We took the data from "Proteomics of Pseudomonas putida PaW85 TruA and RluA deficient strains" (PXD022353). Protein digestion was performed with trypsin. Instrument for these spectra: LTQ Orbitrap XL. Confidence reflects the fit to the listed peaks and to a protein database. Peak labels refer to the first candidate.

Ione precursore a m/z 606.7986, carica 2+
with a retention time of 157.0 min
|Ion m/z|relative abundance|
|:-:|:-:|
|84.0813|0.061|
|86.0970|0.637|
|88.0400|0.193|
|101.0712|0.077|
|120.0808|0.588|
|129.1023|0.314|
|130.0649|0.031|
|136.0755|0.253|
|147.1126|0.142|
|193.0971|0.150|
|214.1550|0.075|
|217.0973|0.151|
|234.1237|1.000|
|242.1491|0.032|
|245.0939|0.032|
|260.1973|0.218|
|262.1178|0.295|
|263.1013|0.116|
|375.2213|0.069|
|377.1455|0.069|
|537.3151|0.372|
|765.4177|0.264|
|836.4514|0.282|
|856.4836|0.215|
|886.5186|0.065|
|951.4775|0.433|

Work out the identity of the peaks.
147.1126 y1 +K | 260.1973 y2 +I | 375.2213 y3 +D | 765.4177 y7 | 836.4514 y8 +A | 951.4775 y9 +D | 262.1178 b2 +NF | 377.1455 b3 +D | 129.1023 y1-H2O | 245.0939 b2-NH3 | 234.1237 a2 | 263.1013 internal FD | 84.0813 immonium K-NH3 | 86.0970 immonium L/I | 88.0400 immonium D | 120.0808 immonium F

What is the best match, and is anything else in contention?
NFDAGSFVDIK
Conf.: firm

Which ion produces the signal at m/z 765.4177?
m/z: 765.4177 | Ion: y7 | Description: the last 7 residues (GSFVDIK), charge 1+

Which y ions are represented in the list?
y1, y2, y3, y7, y8 and y9.

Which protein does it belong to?
dCTP deaminase (dcd, Q88NV4), residues 68 to 78.

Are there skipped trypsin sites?
It has none.